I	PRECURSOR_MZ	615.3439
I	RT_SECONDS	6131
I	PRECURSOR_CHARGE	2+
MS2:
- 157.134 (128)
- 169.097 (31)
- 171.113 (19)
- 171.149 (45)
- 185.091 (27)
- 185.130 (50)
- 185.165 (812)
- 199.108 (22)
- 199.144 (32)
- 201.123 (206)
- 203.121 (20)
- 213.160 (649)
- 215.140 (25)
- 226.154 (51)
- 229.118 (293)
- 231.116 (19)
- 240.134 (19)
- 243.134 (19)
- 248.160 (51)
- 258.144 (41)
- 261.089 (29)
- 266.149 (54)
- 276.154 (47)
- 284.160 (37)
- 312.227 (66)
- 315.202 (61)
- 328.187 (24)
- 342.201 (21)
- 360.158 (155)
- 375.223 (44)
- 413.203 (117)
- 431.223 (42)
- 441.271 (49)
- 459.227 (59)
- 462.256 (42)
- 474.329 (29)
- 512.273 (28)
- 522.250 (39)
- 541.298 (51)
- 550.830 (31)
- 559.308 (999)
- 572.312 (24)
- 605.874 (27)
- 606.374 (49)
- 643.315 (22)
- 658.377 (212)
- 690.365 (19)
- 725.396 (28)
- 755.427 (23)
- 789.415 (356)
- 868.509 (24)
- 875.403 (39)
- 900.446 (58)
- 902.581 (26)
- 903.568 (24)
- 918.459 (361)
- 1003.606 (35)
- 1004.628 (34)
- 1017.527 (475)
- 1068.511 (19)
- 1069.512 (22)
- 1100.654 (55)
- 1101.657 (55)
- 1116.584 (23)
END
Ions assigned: [(276.15, "y2"), (375.22, "y3"), (462.26, "y4"), (559.31, "y5"), (658.38, "y6"), (789.42, "y7"), (918.46, "y8"), (1017.53, "y9"), (213.16, "b2"), (312.23, "b3"), (441.27, "b4"), (572.31, "b5"), (258.14, "y2-H2O"), (541.30, "y5-H2O"), (900.45, "y8-H2O"), (185.17, "a2"), (171.15, "internal VV-CO"), (185.09, "internal PS"), (199.14, "internal VV"), (201.12, "internal VE-CO"), (203.12, "internal MV-CO"), (229.12, "internal VE"), (231.12, "internal MV"), (261.09, "internal EM"), (266.15, "internal VPS-H2O"), (284.16, "internal VPS"), (328.19, "internal VVE"), (360.16, "internal VEM"), (413.20, "internal PSVE"), (459.23, "internal VVEM")]
Top candidate: LVVEMVPSVEK - very high, 99%
Molecular formula: C55H96N12O17S; Error: -0.4 ppm; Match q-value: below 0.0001; Protein match: Glutamate-1-semialdehyde 2,1-aminomutase (hemL, O66998); Residues: 97-107; Protein's organism: Aquifex aeolicus; Precursor neutral mass: 1228.673 Da

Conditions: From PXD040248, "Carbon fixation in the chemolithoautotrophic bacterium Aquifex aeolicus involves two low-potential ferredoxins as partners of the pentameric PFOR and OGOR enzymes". Sample source (organism): Aquifex aeolicus. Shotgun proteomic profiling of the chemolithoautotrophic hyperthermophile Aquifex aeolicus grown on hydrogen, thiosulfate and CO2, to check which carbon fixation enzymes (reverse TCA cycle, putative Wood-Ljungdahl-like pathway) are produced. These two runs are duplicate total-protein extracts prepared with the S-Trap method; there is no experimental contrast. The sample: strain: VF5; material: cells; medium: SME mineral medium with thiosulfate under H2/CO2; time: late exponential phase; extract: total protein extract (5% SDS), S-Trap digestion. The digestion used trypsin. MS instrument: Q Exactive | fragmentation: HCD.